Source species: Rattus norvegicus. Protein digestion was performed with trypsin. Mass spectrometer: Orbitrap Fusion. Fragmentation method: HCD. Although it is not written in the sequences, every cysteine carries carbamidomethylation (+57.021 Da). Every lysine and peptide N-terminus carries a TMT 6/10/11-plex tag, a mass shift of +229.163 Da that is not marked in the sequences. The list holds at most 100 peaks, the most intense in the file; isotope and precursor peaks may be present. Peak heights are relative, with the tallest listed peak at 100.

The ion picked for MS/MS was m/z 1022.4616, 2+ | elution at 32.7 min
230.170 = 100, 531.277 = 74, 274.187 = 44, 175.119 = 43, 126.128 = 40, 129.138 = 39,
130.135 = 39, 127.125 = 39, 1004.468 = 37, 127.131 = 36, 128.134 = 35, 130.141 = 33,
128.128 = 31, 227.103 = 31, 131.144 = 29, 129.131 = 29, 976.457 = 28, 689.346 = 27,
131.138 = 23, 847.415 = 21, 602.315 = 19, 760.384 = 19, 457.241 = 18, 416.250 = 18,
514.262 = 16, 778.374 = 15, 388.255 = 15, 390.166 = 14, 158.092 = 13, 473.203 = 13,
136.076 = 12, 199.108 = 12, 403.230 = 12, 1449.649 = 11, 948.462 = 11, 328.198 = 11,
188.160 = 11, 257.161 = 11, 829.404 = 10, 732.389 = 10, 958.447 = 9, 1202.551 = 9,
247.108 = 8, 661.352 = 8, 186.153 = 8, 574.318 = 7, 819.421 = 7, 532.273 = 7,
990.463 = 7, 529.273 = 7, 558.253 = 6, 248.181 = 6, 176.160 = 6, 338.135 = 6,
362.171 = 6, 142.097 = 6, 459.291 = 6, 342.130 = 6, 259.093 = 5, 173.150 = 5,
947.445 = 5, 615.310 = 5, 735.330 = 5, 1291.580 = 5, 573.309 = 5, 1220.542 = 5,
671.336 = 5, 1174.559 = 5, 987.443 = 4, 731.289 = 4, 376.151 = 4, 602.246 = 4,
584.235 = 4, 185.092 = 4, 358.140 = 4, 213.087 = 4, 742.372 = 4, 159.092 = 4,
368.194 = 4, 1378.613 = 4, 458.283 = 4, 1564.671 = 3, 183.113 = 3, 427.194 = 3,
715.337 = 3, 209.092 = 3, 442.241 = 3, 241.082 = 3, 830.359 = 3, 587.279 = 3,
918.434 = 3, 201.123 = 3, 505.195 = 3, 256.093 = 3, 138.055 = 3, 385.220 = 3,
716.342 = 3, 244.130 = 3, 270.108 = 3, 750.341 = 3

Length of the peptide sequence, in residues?
15 residues long.

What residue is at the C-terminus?
Arginine (R).

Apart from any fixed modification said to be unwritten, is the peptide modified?
Yes, it carries oxidation on M11.

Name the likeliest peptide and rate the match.
WDASASEPEYM(ox)EEVR (confident)

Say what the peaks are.
175.119 y1+, 274.187 y2+, 403.230 y3+, 532.273 y4+, 416.250 b1+, 531.277 b2+, 602.315 b3+, 689.346 b4+, 760.384 b5+, 847.415 b6+, 976.457 b7+, 1202.551 b9+, 158.092 y1-NH3+, 257.161 y2-NH3+, 385.220 y3-H2O+, 514.262 y4-H2O+, 615.310 y5-CH4SO+, 778.374 y6-CH4SO+, 1004.468 y8-CH4SO+, 1220.542 y10-CH4SO+, 1291.580 y11-CH4SO+, 1378.613 y12-CH4SO+, 1449.649 y13-CH4SO+, 1564.671 y14-CH4SO+, 671.336 b4-H2O+, 742.372 b5-H2O+, 829.404 b6-H2O+, 958.447 b7-H2O+, 388.255 a1+, 574.318 a3+, 661.352 a4+, 732.389 a5+, 819.421 a6+, 948.462 a7+, 1174.559 a9+, 990.463 p-CH4SO++, 199.108 int. EP-CO, 209.092 int. EP-H2O, 227.103 int. EP, 241.082 int. EE-H2O, 259.093 int. EE, 390.166 int. PEY, 505.195 int. M(ox)EEV, 136.076 imm(Y), 159.092 imm(W), 230.170 whole tag, 126.128 tag reporter, 127.125 tag reporter, 127.131 tag reporter, 128.128 tag reporter, 128.134 tag reporter, 129.131 tag reporter, 129.138 tag reporter, 130.135 tag reporter, 130.141 tag reporter, 131.138 tag reporter, 131.144 tag reporter

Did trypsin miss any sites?
No site was missed.

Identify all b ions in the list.
b1, b2, b3, b4, b5, b6, b7 and b9.

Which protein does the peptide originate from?
Mitofusin-2 (Mfn2, Q8R500), residues 260 to 274.